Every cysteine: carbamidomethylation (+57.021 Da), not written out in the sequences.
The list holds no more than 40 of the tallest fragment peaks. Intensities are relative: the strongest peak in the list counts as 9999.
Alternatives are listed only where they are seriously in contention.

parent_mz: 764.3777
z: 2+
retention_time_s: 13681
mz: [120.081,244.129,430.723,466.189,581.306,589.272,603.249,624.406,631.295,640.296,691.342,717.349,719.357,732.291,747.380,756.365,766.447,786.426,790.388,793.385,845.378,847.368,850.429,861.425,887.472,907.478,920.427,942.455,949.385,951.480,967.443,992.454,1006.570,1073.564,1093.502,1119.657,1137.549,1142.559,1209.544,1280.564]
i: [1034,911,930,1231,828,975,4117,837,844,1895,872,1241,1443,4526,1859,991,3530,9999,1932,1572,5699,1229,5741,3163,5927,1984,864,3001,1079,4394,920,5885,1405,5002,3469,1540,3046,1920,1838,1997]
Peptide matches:
* TAAFWTPLFGM[Oxidation]GGR	0.90
Formula: C71H102N18O18S
Monoisotopic mass: 1526.7340 Da
Mass error: +4.5 ppm
Explained intensity: 31%
Bond coverage: 5 of 13
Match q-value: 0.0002
From protein: Putative transmembrane protein (BN1205_094450, A0A125YSN7)
Protein's organism: Toxoplasma gondii
Order not fixed by the main ion series: T1-A3, P7-L8, F9-R14
Ions assigned: 120.081 = imm F | 244.129 = b3 | 640.296 = y6 | 786.426 = y8-CH4SO | 850.429 = y8 | 951.480 = y9 | 1073.564 = y10-CH4SO | 1137.549 = y10

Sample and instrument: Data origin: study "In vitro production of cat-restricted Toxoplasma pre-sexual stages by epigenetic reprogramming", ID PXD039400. Species in the dataset: Homo sapiens and Toxoplasma gondii RH. Experimental condition: strain: RH AP2XII-1 mAID / AP2XI-2 mAID; material: infected human foreskin fibroblast cells; genotype: AP2XII-1 and AP2XI-2 conditional double knockdown (auxin-inducible degron); treatment: indole-3-acetic acid (AP2 depletion); time: 48 h; medium: DMEM with 10% fetal bovine serum. Digestion enzyme: trypsin. The instrument used was Q Exactive HF.